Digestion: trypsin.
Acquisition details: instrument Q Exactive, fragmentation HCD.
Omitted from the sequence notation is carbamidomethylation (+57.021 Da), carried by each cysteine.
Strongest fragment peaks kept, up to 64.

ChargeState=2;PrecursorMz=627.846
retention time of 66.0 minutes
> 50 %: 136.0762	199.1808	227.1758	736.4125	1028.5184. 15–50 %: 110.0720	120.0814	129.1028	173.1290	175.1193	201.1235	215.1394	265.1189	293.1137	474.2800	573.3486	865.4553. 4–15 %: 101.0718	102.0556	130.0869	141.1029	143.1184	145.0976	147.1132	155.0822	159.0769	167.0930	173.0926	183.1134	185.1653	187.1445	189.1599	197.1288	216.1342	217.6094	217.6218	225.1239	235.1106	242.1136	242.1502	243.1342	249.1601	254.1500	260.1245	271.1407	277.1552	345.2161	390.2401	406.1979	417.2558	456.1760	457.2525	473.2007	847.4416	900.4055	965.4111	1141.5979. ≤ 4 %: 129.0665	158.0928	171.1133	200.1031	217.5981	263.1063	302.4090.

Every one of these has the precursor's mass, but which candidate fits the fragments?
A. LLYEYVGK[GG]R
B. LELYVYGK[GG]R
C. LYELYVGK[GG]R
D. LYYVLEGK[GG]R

The answer is A. Looking at matched b and y ions, we get 10 for A, 6 for B, 8 for C and 5 for D.

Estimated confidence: 99%
Peak assignments:
ion	m/z
y1	175.1193
y2	417.2558
y3	474.2800
y4	573.3486
y5	736.4125
y6	865.4553
y7	1028.5184
y8	1141.5979
b2	227.1758
b3	390.2401
y1-NH3	158.0928
y3-NH3	457.2525
y6-H2O	847.4416
a2	199.1808
internal-LY-CO	249.1601
internal-YE-CO	265.1189
internal-LY	277.1552
internal-YE	293.1137
internal-LYE	406.1979
internal-YEY	456.1760
immonium E	102.0556
immonium Y	136.0762